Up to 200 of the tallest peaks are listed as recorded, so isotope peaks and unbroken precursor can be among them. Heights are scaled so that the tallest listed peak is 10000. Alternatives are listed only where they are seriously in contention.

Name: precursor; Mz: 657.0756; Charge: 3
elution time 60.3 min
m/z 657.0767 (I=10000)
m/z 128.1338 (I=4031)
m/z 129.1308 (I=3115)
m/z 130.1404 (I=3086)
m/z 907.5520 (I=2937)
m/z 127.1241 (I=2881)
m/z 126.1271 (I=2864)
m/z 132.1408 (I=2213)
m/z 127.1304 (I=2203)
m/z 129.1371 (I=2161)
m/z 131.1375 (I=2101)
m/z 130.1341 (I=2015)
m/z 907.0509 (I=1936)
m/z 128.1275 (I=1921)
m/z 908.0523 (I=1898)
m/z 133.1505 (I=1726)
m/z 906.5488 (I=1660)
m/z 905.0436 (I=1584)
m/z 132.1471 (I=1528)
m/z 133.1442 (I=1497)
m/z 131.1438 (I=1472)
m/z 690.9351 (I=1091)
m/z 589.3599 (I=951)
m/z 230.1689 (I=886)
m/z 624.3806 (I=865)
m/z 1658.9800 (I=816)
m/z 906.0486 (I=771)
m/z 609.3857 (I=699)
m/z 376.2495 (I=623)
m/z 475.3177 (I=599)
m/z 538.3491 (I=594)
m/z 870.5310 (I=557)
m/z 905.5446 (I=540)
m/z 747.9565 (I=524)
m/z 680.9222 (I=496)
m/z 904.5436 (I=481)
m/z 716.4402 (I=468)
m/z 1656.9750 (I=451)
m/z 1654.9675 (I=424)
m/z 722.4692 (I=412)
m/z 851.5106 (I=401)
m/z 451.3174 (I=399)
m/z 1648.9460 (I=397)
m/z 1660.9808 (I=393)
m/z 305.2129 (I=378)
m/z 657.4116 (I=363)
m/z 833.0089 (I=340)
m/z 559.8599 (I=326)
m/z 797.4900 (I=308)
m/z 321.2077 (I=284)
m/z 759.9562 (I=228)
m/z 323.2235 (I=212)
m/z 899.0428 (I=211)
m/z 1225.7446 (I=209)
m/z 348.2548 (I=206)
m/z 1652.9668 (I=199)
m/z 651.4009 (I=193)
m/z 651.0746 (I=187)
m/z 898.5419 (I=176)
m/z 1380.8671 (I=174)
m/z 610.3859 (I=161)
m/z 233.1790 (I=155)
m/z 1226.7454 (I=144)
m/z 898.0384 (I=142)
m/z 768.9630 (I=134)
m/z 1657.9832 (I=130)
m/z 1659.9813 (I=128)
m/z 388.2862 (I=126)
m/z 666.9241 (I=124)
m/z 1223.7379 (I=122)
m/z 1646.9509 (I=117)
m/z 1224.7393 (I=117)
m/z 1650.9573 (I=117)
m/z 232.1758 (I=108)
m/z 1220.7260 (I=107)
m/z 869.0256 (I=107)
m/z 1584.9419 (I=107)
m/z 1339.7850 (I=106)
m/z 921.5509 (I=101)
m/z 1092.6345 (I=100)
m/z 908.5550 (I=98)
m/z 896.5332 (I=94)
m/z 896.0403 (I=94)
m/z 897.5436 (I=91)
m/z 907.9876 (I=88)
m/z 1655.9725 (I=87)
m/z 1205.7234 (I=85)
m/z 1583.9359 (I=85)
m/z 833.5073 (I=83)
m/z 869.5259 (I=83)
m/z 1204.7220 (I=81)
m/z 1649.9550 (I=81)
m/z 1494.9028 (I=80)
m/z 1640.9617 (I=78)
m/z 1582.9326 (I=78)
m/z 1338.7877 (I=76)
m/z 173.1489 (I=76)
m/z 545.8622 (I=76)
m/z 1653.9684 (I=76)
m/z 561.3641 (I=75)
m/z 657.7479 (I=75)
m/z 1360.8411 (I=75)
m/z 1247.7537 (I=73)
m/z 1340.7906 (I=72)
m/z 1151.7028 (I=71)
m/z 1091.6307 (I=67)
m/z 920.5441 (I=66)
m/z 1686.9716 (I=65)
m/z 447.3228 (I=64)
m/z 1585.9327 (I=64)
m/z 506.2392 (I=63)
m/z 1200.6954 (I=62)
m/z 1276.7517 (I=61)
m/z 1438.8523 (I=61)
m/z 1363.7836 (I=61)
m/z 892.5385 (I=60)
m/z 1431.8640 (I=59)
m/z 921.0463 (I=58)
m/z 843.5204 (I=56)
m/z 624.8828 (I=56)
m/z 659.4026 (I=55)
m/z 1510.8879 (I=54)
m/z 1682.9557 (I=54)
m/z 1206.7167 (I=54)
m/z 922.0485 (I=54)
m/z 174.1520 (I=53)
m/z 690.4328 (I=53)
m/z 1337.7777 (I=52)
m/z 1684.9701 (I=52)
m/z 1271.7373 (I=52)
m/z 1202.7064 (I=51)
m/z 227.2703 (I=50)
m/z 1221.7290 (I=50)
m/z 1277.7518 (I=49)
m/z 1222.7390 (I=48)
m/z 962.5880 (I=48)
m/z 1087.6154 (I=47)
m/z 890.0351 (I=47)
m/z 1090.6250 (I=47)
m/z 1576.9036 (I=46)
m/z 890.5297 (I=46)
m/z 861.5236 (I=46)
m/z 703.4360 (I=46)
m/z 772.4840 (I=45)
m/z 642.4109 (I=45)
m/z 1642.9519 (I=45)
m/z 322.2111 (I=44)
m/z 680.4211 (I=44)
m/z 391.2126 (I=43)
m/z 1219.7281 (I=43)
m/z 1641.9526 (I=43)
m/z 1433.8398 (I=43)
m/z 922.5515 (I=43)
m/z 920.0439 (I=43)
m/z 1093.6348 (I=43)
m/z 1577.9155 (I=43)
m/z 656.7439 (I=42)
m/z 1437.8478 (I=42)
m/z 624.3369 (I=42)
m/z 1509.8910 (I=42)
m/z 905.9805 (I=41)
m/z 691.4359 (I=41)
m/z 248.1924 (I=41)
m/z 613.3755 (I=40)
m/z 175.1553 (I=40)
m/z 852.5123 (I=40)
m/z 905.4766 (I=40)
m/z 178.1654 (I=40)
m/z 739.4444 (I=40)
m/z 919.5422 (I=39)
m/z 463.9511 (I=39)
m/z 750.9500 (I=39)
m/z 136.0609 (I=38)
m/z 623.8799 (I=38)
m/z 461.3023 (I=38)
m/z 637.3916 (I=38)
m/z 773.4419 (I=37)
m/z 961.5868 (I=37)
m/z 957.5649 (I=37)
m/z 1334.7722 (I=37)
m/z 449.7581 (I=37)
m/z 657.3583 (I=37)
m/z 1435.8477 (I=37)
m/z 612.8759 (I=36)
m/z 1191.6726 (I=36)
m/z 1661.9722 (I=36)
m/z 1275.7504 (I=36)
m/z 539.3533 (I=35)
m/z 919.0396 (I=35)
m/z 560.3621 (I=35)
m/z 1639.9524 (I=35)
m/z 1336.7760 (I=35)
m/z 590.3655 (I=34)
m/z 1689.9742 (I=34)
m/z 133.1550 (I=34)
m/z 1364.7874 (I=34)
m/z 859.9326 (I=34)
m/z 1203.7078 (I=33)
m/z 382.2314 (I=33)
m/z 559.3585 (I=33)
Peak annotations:
y1 +K(+304.21) 451.3174
y2 +S 538.3491
y3 +A 609.3857
y4 +I 722.4692
y5 +E 851.5106
y6++ +K(+304.21) 642.4109
y7 +P 1380.8671
y7++ 690.9351
y8 +N 1494.9028
y8++ 747.9565
y9++ +V 797.4900
b1 +(+304.21)-A 376.2495
b2 +V 475.3177
b3 +N 589.3599
b5++ +PK(+304.21) 559.8599
b6 +E 1247.7537
b6++ 624.3806
b7 +I 1360.8411
b7++ 680.9222
b8 +A 1431.8640
b8++ 716.4402
b9++ +S 759.9562
y8-NH3++ 739.4444
b9-H2O++ 750.9500
a1 348.2548
a2 447.3228
a3 561.3641
p-H2O+++ 651.0746
p-NH3+++ 651.4009
p+++ 657.0767
int. PK(+304.21)E 659.4026
int. PK(+304.21)EI 772.4840
int. NPK(+304.21)E 773.4419
int. PK(+304.21)EIA 843.5204
cleaved tag 305.2129
tag reporter 126.1271
tag reporter 127.1241
tag reporter 127.1304
tag reporter 128.1275
tag reporter 128.1338
tag reporter 129.1308
tag reporter 129.1371
tag reporter 130.1341
tag reporter 130.1404
tag reporter 131.1375
tag reporter 131.1438
tag reporter 132.1408
tag reporter 132.1471
tag reporter 133.1442
tag reporter 133.1505
tag reporter 133.1550
y2 isotope 539.3533
b5++ isotope 560.3621
b3 isotope 590.3655
y3 isotope 610.3859
b6++ isotope 624.8828
p+++ isotope 657.4116
p+++ 2nd isotope 657.7479
y7++ isotope 691.4359
y5 isotope 852.5123
Leading candidate: (+304.21)-AVNPK(+304.21)EIASK(+304.21) (90%)
PTMs: a TMTpro tag on the N-terminus, a TMTpro tag on K5 and a TMTpro tag on K10
Chemical formula: C70[13C]21H156N16[15N]6O24
Monoisotopic mass: 1968.2189 Da
Error: -7.1 ppm
Bond coverage: 9 of 9
Protein: Structural maintenance of chromosomes protein 4 (SMC4, Q9NTJ3)
Taxon: Homo sapiens
Measured neutral mass: 1968.205 Da
Cleavage: one end was not made by the enzyme

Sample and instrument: Sample organism: Homo sapiens. Digestion: trypsin. The mass spectrometer used was Orbitrap Exploris 480, with HCD as the fragmentation method.